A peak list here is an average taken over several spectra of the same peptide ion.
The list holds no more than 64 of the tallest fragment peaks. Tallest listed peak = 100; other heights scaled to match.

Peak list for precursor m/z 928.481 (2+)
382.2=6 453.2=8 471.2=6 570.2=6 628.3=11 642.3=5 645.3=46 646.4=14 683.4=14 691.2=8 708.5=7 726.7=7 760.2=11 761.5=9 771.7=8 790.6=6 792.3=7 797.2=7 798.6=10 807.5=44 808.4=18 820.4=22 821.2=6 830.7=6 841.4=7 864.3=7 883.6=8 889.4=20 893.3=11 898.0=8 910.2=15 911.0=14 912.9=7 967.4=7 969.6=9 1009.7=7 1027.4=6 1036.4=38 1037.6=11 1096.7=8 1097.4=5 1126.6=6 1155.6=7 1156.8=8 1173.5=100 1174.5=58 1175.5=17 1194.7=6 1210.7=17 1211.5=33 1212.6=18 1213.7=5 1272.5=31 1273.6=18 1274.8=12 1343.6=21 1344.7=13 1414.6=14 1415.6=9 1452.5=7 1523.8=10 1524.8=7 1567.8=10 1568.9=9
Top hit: IEAGAAAVHFEDQLASVK [0.99]
Intensity explained: 64% | Organism: Escherichia coli
Fragment assignments:
628.3	y6-NH3
645.3	y6
646.4	y6 isotope
683.4	b8
760.2	y7
792.3	a9
807.5	y16++
820.4	b9
889.4	y8
967.4	b10
1036.4	y9
1037.6	y9 isotope
1155.6	y10-H2O
1173.5	y10
1174.5	y10 isotope
1211.5	b12
1212.6	b12 isotope
1272.5	y11
1273.6	y11 isotope
1343.6	y12
1344.7	y12 isotope
1414.6	y13
1415.6	y13 isotope
1452.5	b14
1523.8	b15

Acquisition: Species: Escherichia coli. Fragmentation technique: CID. The fragment scans are low resolution (about ±0.5 m/z).